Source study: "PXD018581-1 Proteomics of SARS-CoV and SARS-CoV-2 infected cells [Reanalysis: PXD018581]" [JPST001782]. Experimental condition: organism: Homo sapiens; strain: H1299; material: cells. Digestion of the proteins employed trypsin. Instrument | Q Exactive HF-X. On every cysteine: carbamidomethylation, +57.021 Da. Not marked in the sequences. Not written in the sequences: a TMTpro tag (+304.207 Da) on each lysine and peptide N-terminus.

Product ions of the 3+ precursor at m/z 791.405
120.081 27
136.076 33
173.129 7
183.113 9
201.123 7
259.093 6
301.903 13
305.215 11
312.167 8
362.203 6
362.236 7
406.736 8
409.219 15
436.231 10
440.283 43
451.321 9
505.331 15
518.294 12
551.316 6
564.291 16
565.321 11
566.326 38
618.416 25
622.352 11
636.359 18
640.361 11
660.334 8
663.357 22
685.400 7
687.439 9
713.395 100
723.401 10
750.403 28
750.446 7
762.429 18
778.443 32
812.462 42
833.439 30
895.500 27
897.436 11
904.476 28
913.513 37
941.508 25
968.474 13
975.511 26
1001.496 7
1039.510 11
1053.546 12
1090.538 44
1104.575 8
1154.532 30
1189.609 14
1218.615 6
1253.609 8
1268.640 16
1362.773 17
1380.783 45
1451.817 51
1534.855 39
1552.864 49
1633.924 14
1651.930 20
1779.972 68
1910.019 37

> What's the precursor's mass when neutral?
Using (m/z − 1.00728) × 3, the mass is 2371.193 Da.

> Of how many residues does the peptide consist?
It contains 16 residues.

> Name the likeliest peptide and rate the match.
SIICYYNTYQVVQFNR (99%)

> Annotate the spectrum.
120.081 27 Imm-F
136.076 33 Imm-Y
173.129 7 n/a
183.113 9 n/a
201.123 7 n/a
259.093 6 n/a
301.903 13 n/a
305.215 11 tag ion
312.167 8 n/a
362.203 6 n/a
362.236 7 n/a
406.736 8 n/a
409.219 15 n/a
436.231 10 y3
440.283 43 n/a
451.321 9 n/a
505.331 15 b2
518.294 12 n/a
551.316 6 n/a
564.291 16 y4
565.321 11 n/a
566.326 38 n/a
618.416 25 b3
622.352 11 n/a
636.359 18 n/a
640.361 11 n/a
660.334 8 n/a
663.357 22 y5
685.400 7 n/a
687.439 9 n/a
713.395 100 n/a
723.401 10 n/a
750.403 28 n/a
750.446 7 a4
762.429 18 y6
778.443 32 b4
812.462 42 n/a
833.439 30 n/a
895.500 27 n/a
897.436 11 n/a
904.476 28 n/a
913.513 37 a5
941.508 25 b5
968.474 13 n/a
975.511 26 n/a
1001.496 7 n/a
1039.510 11 n/a
1053.546 12 y8
1090.538 44 n/a
1104.575 8 b6
1154.532 30 n/a
1189.609 14 n/a
1218.615 6 b7
1253.609 8 n/a
1268.640 16 y10
1362.773 17 n/a
1380.783 45 n/a
1451.817 51 n/a
1534.855 39 n/a
1552.864 49 n/a
1633.924 14 n/a
1651.930 20 n/a
1779.972 68 n/a
1910.019 37 n/a

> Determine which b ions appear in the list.
b2, b3, b4, b5, b6 and b7.

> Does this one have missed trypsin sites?
Zero.